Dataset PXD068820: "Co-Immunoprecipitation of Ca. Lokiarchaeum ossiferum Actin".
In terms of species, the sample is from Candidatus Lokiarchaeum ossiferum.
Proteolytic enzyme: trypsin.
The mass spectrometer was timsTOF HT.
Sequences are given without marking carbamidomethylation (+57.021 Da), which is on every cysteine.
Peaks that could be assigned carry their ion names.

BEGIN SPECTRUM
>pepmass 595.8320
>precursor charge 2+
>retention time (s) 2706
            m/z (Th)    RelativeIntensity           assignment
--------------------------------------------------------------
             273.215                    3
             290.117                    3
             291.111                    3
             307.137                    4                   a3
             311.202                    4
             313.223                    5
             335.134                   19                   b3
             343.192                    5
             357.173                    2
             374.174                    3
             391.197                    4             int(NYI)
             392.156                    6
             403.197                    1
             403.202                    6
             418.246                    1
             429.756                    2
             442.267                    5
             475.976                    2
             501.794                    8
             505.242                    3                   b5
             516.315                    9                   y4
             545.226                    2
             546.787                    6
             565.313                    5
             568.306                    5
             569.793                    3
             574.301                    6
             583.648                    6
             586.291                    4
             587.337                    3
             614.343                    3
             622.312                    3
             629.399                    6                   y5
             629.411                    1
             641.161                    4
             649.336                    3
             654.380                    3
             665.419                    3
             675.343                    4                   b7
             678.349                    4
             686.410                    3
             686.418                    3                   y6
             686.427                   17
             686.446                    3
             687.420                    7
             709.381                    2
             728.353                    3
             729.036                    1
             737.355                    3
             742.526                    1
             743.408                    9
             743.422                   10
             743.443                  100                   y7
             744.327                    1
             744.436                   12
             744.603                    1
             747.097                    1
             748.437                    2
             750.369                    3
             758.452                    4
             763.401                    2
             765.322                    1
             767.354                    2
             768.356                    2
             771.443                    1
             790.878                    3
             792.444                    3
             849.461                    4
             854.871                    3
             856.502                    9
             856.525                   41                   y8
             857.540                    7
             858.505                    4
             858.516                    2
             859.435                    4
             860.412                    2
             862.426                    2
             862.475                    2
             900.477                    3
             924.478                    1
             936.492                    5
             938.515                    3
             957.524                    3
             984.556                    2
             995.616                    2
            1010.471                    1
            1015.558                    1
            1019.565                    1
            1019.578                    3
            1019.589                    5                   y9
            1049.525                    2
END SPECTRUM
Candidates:
1) GNYIGGIVEIR | 0.99
Calculated mass: 1189.6455 Da; Error: +3.3 ppm